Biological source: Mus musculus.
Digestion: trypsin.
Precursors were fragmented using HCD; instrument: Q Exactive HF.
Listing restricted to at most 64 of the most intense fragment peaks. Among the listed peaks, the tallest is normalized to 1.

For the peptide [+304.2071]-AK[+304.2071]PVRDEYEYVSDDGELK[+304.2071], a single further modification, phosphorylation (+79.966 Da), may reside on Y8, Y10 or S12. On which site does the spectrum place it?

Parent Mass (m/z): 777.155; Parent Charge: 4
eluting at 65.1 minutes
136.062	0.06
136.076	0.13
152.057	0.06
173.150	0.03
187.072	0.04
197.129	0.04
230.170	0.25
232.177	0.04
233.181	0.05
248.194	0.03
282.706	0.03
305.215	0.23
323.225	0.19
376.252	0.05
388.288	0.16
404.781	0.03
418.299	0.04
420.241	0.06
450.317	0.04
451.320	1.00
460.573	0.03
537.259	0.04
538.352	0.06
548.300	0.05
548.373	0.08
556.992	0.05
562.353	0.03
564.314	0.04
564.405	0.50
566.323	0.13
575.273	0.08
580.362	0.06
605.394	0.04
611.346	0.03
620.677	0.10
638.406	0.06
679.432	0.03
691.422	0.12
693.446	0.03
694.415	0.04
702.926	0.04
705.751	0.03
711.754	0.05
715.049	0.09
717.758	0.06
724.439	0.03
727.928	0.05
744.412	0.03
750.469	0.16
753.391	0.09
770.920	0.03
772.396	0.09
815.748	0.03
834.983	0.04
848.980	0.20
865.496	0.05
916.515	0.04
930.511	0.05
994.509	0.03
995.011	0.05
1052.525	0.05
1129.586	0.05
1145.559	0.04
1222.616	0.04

The modified site is S12, giving [+304.2071]-AK[+304.2071]PVRDEYEYVS[+79.9663]DDGELK[+304.2071]. ion(s): b10^3 at 620.677 and b10^2 at 930.511 | fits: S12 | does not fit: Y10. Looking at b9^3 at 566.323, b10^3 at 620.677 and b9^2 at 848.980, the match is with S12, not with Y8.

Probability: 98%
Fragment assignments: y1 at 451.320; y2 at 564.405; y2^2 at 282.706; y3 at 693.446; y4 at 750.469; y5 at 865.496; y16^4 at 575.273; b1 at 376.252; b2^2 at 404.781; b6^2 at 638.406; b7^2 at 702.926; b9^2 at 848.980; b9^3 at 566.323; b10^2 at 930.511; b10^3 at 620.677; b7-17^2 at 694.415; b14-98^2 at 1129.586; b16-98^2 at 1222.616; int(GE) at 187.072; int(PV) at 197.129; Imm-Y at 136.076; tag ion at 305.215